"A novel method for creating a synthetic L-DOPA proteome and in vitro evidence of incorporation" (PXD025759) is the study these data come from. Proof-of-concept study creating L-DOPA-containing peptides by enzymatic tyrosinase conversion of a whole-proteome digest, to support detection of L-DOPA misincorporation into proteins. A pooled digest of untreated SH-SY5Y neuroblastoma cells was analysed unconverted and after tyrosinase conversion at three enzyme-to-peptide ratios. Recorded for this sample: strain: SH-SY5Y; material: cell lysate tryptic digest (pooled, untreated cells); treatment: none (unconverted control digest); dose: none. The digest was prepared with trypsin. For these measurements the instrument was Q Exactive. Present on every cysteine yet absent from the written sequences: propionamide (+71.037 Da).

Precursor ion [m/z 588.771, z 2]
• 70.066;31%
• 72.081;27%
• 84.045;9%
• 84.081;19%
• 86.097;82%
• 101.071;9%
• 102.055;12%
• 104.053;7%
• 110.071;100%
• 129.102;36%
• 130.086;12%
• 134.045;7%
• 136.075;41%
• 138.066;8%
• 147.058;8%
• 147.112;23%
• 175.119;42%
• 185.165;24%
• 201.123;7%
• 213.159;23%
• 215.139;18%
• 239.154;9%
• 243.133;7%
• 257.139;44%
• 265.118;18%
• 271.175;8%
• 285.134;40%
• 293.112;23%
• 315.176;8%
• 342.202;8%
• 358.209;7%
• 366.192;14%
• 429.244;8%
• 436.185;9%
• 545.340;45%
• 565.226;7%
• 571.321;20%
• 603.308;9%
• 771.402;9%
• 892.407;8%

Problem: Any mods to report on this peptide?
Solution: No modification to report.

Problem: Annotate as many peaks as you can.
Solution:
147.112,y1 +K
436.185,y3 +CD
565.226,y4 +E
892.407,y7 +VLD
285.134,b2 +HF
129.102,y1-H2O
130.086,y1-NH3
366.192,b3-H2O
257.139,a2
185.165,int(VL-CO)
213.159,int(VL)
72.081,imm. V
84.045,imm. E-H2O
84.081,imm. K-NH3
86.097,imm. L/I
102.055,imm. E
110.071,imm. H

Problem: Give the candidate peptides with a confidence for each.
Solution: {"HFVLDECDK": 0.99}

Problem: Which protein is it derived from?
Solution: ATP-dependent RNA helicase DDX39A (DDX39A, O00148), residues 191 to 199.